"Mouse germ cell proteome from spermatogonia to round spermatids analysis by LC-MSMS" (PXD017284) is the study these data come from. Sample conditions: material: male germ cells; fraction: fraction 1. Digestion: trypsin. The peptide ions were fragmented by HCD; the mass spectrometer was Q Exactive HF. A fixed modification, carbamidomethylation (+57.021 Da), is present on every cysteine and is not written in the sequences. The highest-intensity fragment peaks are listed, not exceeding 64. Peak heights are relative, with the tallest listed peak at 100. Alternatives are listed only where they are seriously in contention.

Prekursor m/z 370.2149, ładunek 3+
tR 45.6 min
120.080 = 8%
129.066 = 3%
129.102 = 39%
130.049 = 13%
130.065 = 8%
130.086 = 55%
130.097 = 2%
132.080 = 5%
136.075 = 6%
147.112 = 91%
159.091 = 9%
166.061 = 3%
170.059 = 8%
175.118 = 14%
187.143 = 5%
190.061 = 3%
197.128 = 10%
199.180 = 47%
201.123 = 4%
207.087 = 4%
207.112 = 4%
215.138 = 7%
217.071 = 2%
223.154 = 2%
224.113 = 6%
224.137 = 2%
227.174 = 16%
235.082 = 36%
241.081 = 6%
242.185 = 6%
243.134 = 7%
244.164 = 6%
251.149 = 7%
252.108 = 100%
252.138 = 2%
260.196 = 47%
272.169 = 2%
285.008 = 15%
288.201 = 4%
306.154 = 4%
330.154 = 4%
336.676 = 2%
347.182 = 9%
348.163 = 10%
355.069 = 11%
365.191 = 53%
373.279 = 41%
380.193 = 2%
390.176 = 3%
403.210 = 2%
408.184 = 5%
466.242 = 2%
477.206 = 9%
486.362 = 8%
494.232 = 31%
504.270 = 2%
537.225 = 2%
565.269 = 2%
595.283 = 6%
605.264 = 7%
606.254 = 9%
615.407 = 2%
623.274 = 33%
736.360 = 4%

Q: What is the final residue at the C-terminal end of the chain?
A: Lysine, i.e. K.

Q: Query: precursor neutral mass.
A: (m/z − 1.00728) × 3 = 1107.623 Da.

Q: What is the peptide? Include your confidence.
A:
1. NHLEEILIK [confident, 99%]

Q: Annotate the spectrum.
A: 252.108 is b(2) | 147.112 is y(1) | 130.086 is y(1)-NH3 | 365.191 is b(3) | 260.196 is y(2) | 199.180 is int(IL-CO) | 373.279 is y(3) | 129.102 is y(1)-H2O | 235.082 is b(2)-NH3 | 623.274 is b(5) | 494.232 is b(4) | 227.174 is int(IL) | 348.163 is b(3)-NH3 | 606.254 is b(5)-NH3 | 347.182 is b(3)-H2O | 477.206 is b(4)-NH3 | 486.362 is y(4) | 605.264 is b(5)-H2O | 243.134 is int(LE) | 215.138 is int(LE-CO) | 251.149 is int(HL) | 242.185 is y(2)-H2O | 224.113 is a(2) | 595.283 is a(5) | 187.143 is y(3)++ | 736.360 is b(6) | 223.154 is int(HL-CO) | 615.407 is y(5) | 380.193 is int(HLE) | 466.242 is a(4)

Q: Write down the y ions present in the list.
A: y1, y2, y3, y4 and y5.